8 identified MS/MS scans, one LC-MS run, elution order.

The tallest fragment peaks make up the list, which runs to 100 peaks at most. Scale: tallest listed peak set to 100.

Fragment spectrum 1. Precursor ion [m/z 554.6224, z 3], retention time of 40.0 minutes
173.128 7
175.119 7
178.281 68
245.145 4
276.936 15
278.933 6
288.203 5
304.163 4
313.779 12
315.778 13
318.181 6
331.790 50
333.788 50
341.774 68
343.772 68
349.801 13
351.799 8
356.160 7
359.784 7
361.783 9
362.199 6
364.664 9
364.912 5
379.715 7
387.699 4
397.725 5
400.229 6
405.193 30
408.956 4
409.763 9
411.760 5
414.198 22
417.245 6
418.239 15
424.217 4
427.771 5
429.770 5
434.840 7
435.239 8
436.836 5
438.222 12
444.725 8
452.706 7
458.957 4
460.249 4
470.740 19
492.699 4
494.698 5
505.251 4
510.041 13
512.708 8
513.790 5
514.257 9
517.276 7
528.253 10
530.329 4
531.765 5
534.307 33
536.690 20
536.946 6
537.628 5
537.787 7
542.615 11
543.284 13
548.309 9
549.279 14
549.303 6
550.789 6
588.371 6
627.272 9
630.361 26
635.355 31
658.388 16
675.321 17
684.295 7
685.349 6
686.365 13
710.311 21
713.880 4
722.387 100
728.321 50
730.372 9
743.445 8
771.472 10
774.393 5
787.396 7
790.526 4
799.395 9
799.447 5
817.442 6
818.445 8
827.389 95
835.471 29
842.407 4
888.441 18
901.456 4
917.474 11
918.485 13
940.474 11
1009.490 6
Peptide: DRPEETVISTVM(ox)LR
Chance of being right: 0.99
Other candidates: n/a
Fragment annotation:
y1	175.119
y2	288.203
y3	435.239
y4	534.307
y5	635.355
y5 2+	318.181
y6	722.387
y7	835.471
y7 2+	418.239
b5	627.272
b6	728.321
b6 2+	364.664
b7	827.389
b7 2+	414.198
b8	940.474
b8 2+	470.740
b9 2+	514.257
y4-NH3	517.276
y6-CH4SO	658.388
y7-CH4SO	771.472
y7-NH3	818.445
b6-H2O	710.311
b7-H2O 2+	405.193
b9-H2O	1009.490
b9-H2O 2+	505.251
a7	799.395

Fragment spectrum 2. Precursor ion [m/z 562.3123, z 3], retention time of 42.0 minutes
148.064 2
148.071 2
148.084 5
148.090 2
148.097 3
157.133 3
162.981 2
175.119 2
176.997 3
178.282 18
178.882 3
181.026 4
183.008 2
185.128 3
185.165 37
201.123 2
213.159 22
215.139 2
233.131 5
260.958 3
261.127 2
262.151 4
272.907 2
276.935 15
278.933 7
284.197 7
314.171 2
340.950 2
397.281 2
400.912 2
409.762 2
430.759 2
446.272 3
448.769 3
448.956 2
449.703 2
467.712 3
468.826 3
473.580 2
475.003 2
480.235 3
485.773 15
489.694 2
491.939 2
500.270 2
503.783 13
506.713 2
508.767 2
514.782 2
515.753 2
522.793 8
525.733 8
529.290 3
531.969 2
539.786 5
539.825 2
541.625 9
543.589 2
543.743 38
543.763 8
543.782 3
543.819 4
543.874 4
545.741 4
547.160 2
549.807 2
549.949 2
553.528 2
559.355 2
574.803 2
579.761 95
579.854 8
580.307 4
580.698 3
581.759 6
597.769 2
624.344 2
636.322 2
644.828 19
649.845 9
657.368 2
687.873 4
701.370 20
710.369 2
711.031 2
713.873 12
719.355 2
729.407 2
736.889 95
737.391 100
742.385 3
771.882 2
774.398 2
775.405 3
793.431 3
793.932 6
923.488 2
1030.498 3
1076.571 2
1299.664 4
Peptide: VIAIEDGIIVRDESR
Chance of being right: 0.99
Other candidates: n/a
Fragment annotation:
y1	175.119
y2	262.151
y9 2+	522.793
y10 2+	580.307
y11 2+	644.828
y12 2+	701.370
y13 2+	736.889
y14 2+	793.431
y14 3+	529.290
b2	213.159
b3	284.197
b4	397.281
y8-NH3 2+	485.773
a2	185.165
internal AIE	314.171
y13 2+ iso1	737.391
y14 2+ iso1	793.932

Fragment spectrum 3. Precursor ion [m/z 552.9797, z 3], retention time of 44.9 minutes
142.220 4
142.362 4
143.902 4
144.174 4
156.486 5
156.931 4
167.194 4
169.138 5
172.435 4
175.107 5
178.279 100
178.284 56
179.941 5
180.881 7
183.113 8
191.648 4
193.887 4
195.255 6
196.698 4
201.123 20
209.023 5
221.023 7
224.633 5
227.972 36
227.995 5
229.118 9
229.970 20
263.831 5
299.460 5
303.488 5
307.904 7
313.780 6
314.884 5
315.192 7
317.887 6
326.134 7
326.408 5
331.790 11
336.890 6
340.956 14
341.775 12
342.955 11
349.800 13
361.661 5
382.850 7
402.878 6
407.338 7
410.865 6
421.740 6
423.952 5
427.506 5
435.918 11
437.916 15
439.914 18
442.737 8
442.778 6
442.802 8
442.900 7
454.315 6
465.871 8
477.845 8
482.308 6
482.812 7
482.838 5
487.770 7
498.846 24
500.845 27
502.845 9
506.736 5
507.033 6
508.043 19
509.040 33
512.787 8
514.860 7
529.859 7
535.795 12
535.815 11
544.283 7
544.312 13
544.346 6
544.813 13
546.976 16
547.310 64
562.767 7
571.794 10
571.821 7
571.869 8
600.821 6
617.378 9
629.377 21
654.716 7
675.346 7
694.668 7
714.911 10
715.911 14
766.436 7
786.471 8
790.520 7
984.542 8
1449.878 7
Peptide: EVDLIIAHHPPIFR
Chance of being right: 0.90
Other candidates: n/a
Fragment annotation:
y5	629.377
y5 2+	315.192
y6	766.436
y8 2+	487.770
y9 2+	544.312
y12 2+	714.911
b2	229.118
y9-NH3 2+	535.795
b3-H2O	326.134
a2	201.123
precursor-H2O 3+	546.976
y9 2+ iso1	544.813

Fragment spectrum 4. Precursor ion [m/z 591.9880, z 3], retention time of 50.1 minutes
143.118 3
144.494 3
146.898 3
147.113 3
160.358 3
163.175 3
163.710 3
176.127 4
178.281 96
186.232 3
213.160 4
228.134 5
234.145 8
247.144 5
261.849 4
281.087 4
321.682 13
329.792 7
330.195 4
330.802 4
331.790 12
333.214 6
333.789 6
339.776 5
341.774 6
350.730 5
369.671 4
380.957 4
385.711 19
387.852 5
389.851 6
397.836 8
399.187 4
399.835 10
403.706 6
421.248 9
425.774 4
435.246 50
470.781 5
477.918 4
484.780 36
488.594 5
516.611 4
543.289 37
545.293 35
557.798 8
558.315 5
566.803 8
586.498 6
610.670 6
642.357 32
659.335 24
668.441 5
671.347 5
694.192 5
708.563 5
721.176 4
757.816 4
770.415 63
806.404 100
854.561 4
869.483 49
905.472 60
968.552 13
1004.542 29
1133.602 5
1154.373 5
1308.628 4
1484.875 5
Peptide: DRTGIVQVVFNPDVSK
Chance of being right: 0.99
Other candidates: n/a
Fragment annotation:
y1	147.113
y2	234.145
y3	333.214
y5	545.293
y6	659.335
y7	806.404
y7 2+	403.706
y8	905.472
y9	1004.542
y10 2+	566.803
b5	543.289
b6	642.357
b6 2+	321.682
b7	770.415
b7 2+	385.711
b8	869.483
b8 2+	435.246
b9	968.552
b9 2+	484.780
b10 2+	558.315
y10-H2O 2+	557.798
internal IV	213.160
internal VQ	228.134
internal VF	247.144
internal PDVS	399.187

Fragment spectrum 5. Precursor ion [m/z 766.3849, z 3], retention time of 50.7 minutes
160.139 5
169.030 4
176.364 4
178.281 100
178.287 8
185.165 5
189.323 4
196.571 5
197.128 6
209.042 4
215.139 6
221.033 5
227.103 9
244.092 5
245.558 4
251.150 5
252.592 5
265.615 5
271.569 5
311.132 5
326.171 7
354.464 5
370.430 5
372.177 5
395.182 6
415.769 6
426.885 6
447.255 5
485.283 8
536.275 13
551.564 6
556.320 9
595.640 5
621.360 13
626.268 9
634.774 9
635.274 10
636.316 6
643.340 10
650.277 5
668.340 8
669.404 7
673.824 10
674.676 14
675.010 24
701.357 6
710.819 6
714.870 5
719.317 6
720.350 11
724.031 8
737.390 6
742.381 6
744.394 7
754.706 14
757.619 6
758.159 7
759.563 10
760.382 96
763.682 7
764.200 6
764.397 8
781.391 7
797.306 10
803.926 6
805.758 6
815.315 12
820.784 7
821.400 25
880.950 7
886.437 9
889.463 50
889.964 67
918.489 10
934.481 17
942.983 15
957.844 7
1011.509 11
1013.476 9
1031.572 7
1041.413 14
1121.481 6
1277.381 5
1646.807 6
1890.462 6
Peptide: QFHIEEIDLTHLTGSEQTAK
Chance of being right: 0.90
Other candidates: n/a
Fragment annotation:
y4	447.255
y7	720.350
y8	821.400
y9	934.481
y10 2+	536.275
y12 2+	643.340
y16 2+	886.437
y17 2+	942.983
y18 2+	1011.509
y18 3+	674.676
b3-H2O	395.182
b11-NH3 2+	673.824
precursor-H2O 3+	760.382
internal IEE	372.177
y18 3+ iso1	675.010

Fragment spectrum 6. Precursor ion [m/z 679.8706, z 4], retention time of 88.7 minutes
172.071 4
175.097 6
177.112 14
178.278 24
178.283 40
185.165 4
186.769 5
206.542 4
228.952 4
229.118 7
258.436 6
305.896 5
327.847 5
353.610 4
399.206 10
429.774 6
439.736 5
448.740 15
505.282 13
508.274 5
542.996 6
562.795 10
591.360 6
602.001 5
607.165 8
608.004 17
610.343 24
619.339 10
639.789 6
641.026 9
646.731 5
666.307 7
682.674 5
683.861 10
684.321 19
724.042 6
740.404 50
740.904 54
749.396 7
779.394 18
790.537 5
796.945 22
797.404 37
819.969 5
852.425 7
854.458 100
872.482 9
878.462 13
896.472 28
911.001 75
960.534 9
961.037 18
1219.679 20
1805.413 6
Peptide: EKDPDVLVLDIIM(ox)PHLDGLAVLER
Chance of being right: 0.90
Other candidates: n/a
Fragment annotation:
y8	872.482
y11	1219.679
y11 2+	610.343
y12 2+	683.861
y13 2+	740.404
y14 2+	796.945
y15 2+	854.458
y16 2+	911.001
y17 2+	960.534
b6	684.321
b7	797.404
b7 2+	399.206
b8	896.472
b8 2+	448.740
b9 2+	505.282
b10 2+	562.795
b11 2+	619.339
b13 2+	749.396
b6-H2O	666.307
b7-H2O	779.394
b8-H2O	878.462
b8-H2O 2+	439.736
internal LD	229.118
y13 2+ iso1	740.904
y17 2+ iso1	961.037

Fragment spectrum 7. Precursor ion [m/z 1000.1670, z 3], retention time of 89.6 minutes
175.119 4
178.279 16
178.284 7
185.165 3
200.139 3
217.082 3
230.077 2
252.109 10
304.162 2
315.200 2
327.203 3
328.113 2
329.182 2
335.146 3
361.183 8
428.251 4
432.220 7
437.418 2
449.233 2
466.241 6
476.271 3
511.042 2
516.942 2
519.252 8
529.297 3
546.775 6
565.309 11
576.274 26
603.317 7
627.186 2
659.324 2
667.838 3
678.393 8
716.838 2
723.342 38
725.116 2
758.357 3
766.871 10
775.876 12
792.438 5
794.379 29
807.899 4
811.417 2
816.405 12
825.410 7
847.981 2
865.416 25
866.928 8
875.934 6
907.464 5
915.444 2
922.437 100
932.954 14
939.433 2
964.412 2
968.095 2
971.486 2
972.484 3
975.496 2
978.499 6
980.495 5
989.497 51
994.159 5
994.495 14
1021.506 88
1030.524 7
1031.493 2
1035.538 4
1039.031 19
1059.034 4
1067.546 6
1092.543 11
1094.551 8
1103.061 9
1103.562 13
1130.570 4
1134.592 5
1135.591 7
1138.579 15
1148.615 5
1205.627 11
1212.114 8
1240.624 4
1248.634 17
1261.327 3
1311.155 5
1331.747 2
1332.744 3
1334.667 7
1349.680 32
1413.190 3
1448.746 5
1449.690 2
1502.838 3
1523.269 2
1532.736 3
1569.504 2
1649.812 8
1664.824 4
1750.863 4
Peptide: NHTIVLNDANLEDTVTNIVGAAFGSAGER
Chance of being right: 0.99
Other candidates: n/a
Fragment annotation:
y1	175.119
y2	304.162
y3	361.183
y4	432.220
y5	519.252
y6	576.274
y7	723.342
y8	794.379
y9	865.416
y10	922.437
y11	1021.506
y12	1134.592
y13	1248.634
y14	1349.680
y15	1448.746
y17	1664.824
b2	252.109
b4	466.241
b5	565.309
b6	678.393
b7	792.438
b8	907.464
b9	978.499
b10	1092.543
b10 2+	546.775
b11	1205.627
b11 2+	603.317
b12	1334.667
b12 2+	667.838
b13	1449.690
b14 2+	775.876
b15	1649.812
b15 2+	825.410
b16	1750.863
b16 2+	875.934
b17 2+	932.954
b18 2+	989.497
b19 2+	1039.031
b20 2+	1067.546
b21 2+	1103.061
b22 2+	1138.579
b23 2+	1212.114
b24 2+	1240.624
b3-H2O	335.146
b12-NH3 2+	659.324
b13-NH3 2+	716.838
b14-H2O	1532.736
b14-H2O 2+	766.871
b15-H2O 2+	816.405
b16-H2O 2+	866.928
b18-H2O 2+	980.495
b19-NH3 2+	1030.524
b20-NH3 2+	1059.034
b21-NH3 2+	1094.551
b26-NH3 2+	1311.155
precursor-H2O 3+	994.159
precursor-NH3 3+	994.495
internal DT	217.082
internal ND	230.077
internal VLN	327.203
internal TNI	329.182
internal VTNI	428.251
b21 2+ iso1	1103.562

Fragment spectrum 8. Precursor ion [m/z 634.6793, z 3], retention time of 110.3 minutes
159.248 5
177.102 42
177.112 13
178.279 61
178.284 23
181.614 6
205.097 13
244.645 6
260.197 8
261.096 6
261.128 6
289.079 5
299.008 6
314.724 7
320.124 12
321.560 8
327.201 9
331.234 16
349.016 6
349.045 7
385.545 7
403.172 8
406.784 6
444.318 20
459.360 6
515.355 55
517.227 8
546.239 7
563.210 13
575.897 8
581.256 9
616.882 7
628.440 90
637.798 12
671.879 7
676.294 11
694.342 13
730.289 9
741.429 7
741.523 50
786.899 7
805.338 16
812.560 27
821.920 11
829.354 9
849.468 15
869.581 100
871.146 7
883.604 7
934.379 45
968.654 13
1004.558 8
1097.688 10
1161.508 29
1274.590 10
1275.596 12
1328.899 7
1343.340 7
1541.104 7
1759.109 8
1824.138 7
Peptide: GFDGDALEEVGAIIALALK
Chance of being right: 0.99
Other candidates: n/a
Fragment annotation:
y2	260.197
y3	331.234
y4	444.318
y5	515.355
y6	628.440
y6 2+	314.724
y7	741.523
y8	812.560
y8 2+	406.784
y9	869.581
y10	968.654
y11	1097.688
y17 2+	849.468
b2	205.097
b3	320.124
b6	563.210
b7	676.294
b8	805.338
b9	934.379
b12	1161.508
b13	1274.590
a2	177.102
b13 iso1	1275.596

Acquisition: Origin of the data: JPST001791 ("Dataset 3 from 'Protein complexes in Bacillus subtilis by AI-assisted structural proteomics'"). Organism of origin: Bacillus subtilis subsp. subtilis str. 168. Protein cleavage by trypsin. Acquired on Orbitrap Fusion Lumos.